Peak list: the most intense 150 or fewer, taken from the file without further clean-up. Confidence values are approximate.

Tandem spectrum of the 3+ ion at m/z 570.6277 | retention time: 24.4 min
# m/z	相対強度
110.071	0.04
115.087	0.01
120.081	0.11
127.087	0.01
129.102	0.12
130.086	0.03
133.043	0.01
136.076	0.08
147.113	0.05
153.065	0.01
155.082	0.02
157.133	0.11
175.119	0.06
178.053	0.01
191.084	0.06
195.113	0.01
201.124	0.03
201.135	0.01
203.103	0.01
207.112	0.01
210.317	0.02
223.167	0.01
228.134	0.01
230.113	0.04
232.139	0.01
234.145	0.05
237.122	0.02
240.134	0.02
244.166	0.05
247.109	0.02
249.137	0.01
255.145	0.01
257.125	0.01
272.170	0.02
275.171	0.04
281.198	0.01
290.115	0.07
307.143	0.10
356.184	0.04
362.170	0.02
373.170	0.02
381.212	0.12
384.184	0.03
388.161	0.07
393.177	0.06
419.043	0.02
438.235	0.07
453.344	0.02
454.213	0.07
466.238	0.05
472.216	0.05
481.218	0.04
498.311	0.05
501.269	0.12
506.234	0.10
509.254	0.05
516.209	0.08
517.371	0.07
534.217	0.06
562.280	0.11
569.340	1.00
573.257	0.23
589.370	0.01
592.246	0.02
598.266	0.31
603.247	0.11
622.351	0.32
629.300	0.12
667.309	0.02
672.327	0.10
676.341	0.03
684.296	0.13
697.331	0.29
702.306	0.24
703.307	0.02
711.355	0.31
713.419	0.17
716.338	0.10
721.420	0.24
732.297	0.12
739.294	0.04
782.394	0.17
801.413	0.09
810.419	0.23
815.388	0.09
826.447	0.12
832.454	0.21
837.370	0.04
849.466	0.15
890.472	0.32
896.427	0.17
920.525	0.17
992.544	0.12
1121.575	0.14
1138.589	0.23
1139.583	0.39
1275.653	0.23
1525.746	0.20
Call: AISYHSQIIKDFC(cam)K (confident)
Modifications: carbamidomethylation on C13
Precursor error: +0.3 ppm
Share of listed intensity explained: 28%
Backbone bonds with an ion: 8 of 13
Protein's organism: Chlamydomonas reinhardtii
Order not fixed by the main ion series: A1-I2, S3-Y4, S6-I8, K10-D11
Labelled peaks: 711.36 = y11-NH3++, 697.33 = y5, 810.42 = y6, 1138.59 = y9, 1275.65 = y10, 1525.75 = y12, 1121.58 = y9-NH3, 129.10 = y1-H2O, 120.08 = imm(F), 157.13 = a2, 307.14 = y2, 136.08 = imm(Y), 290.12 = y2-NH3, 388.16 = internal SYH, 454.21 = y3, 466.24 = internal HSQI, 147.11 = y1, 509.25 = y12+++, 244.17 = a3, 110.07 = imm(H), 130.09 = y1-NH3, 133.04 = imm(C(cam))

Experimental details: The sample was obtained from Chlamydomonas reinhardtii. Experimental condition: material: cells, membrane-enriched pellet; treatment: UV-B; time: 16 h; medium: High Salt Medium. The proteins had been digested by trypsin. Note that the instrument was Q Exactive HF.